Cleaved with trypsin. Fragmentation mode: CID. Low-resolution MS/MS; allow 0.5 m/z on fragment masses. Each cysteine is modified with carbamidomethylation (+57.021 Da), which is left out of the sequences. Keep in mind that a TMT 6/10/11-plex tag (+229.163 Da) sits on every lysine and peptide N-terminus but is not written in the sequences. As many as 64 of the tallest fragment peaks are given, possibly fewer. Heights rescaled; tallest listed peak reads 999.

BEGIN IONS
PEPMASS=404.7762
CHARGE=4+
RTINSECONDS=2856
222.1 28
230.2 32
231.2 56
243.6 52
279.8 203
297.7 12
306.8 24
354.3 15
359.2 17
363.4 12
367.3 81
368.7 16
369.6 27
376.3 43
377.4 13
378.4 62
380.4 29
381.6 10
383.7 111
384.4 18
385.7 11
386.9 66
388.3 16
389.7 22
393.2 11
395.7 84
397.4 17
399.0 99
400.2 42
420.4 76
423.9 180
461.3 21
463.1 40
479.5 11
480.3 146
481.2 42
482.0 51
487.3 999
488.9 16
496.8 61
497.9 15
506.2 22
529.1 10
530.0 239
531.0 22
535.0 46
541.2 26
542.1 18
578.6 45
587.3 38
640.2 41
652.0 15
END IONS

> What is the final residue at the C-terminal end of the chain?
Lysine, K.

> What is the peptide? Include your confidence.
  GRDVILKK, probability 99%

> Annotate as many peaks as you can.
279.8 b3 2+
367.3 y2 2+
376.3 y1
377.4 y1 isotope
423.9 y3 2+
480.3 y4 2+
530.0 y5 2+